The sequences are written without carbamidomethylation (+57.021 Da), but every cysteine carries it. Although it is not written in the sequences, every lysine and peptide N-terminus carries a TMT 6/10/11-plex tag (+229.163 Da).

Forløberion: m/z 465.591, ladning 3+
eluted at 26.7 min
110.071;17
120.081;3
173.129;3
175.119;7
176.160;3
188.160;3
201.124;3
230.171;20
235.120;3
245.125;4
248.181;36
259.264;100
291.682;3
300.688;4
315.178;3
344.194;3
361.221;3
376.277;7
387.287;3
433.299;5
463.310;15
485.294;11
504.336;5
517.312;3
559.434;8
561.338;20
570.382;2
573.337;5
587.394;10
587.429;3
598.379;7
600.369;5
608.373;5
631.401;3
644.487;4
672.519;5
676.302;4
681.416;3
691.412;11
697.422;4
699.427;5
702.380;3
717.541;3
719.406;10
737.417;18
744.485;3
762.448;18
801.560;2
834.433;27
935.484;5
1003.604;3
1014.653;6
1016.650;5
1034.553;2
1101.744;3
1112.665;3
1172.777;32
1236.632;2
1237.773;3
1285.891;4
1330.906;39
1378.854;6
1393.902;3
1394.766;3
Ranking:
#1 FRGEN[+0.9840]TVVSR (very strong)
Monoisotopic mass: 1393.7517 Da
Cleavages seen: 5 of 9
Protein's organism: Bacillus subtilis
Observed mass: 1393.751 Da
Explained peaks:
| m/z | ion |
|---|---|
| 175.119 | y1 |
| 361.221 | y3 |
| 561.338 | y5 |
| 719.406 | b4 |
| 834.433 | b5 |
| 935.484 | b6 |
| 1034.553 | b7 |
| 245.125 | y2-NH3 |
| 344.194 | y3-NH3 |
| 573.337 | b3-NH3 |
| 702.380 | b4-NH3 |
| 691.412 | a4 |
| 1394.766 | prec |
| 120.081 | imm(F) |
| 230.171 | tag ion |

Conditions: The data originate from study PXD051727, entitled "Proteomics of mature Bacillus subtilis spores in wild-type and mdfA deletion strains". The sample was sourced from Bacillus subtilis PY79. Conditions of this sample: strain: PY79; material: mature spores; extract: high pH reversed-phase peptide fraction; fraction: 8. Enzymatic digestion was performed using trypsin. Analysis was carried out on Orbitrap Fusion.